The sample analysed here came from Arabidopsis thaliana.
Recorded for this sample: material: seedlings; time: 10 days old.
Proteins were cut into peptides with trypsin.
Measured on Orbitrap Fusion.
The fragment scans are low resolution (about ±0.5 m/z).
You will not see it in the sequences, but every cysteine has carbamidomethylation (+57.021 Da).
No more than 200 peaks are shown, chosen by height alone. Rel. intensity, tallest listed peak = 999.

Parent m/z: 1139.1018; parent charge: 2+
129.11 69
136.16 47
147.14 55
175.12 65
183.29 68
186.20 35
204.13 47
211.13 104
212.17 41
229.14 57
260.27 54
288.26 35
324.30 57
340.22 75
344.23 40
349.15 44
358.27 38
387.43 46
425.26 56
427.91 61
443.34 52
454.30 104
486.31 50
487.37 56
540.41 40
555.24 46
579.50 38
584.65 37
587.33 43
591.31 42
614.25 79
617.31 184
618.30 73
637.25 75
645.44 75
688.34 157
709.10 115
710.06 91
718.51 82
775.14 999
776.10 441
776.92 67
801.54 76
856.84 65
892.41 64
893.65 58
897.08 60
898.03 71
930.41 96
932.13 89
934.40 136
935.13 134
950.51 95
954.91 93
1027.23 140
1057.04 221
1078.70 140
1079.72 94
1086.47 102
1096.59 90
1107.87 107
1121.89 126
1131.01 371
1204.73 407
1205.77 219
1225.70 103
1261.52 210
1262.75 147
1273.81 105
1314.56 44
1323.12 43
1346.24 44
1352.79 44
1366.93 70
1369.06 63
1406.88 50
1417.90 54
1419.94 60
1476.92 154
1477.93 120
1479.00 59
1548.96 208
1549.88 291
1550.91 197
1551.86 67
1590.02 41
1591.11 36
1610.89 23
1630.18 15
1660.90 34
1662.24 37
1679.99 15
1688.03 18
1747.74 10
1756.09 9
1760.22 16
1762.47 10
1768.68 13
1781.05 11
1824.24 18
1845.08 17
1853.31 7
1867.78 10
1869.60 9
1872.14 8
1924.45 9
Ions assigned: imm Y at 136.16 | y1 at 175.12 | b2 at 212.17 | b3 at 340.22 | y3 at 425.26 | b4 at 454.30 | b5 at 617.31 | b5 isotope at 618.30 | b6 at 688.34 | b7 at 801.54 | y10 at 1107.87 | prec-NH3^2+ at 1131.01 | y11 at 1204.73 | y11 isotope at 1205.77 | y13 at 1419.94 | y14 at 1476.92 | y14 isotope at 1477.93 | y15 at 1590.02 | y15 isotope at 1591.11 | y16 at 1660.90
Sequence: [Delta:H(2)C(2)]-NAQNYAIGSKPLTAALNVYSR
Assignment confidence: 0.90
Calculated monoisotopic mass: 2276.1913 Da
Explained intensity: 25%
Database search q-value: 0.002
Residues the ladder does not order: N1-A2, S9-K10, L12-V18, Y19-S20